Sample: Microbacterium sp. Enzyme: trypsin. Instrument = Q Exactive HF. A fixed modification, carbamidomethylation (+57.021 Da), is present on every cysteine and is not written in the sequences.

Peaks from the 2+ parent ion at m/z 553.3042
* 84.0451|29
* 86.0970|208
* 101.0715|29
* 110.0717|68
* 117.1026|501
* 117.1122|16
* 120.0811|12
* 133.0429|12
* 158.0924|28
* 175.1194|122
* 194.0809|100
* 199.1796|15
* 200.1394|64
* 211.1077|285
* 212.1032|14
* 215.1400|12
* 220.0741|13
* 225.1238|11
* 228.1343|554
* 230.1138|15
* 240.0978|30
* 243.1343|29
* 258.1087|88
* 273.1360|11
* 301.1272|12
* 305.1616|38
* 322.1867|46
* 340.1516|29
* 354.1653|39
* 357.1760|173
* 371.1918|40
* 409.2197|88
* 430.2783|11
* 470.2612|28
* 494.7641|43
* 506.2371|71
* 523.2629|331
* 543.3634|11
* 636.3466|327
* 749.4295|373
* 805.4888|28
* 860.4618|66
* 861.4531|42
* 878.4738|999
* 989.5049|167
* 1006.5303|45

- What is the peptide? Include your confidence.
  VQELINSFR 0.99

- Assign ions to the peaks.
  878.4738 y7, 228.1343 b2, 749.4295 y6, 523.2629 y4, 636.3466 y5, 211.1077 b2-NH3, 86.0970 Imm-L/I, 357.1760 b3, 989.5049 y8-NH3, 175.1194 y1, 258.1087 internal QE, 409.2197 y3, 506.2371 y4-NH3, 860.4618 y7-H2O, 200.1394 a2, 322.1867 y2, 1006.5303 y8, 494.7641 y8-H2O^2, 861.4531 y7-NH3, 371.1918 internal QEL, 305.1616 y2-NH3, 240.0978 internal QE-H2O, 84.0451 Imm-E-H2O, 243.1343 internal EL, 340.1516 b3-NH3, 101.0715 Imm-Q, 470.2612 b4, 158.0924 y1-NH3, 230.1138 internal QE-CO, 120.0811 Imm-F, 215.1400 internal EL-CO, 225.1238 internal EL-H2O

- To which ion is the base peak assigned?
  m/z 878.4738 is due to y7, that is, the last 7 residues (ELINSFR), charge 1+.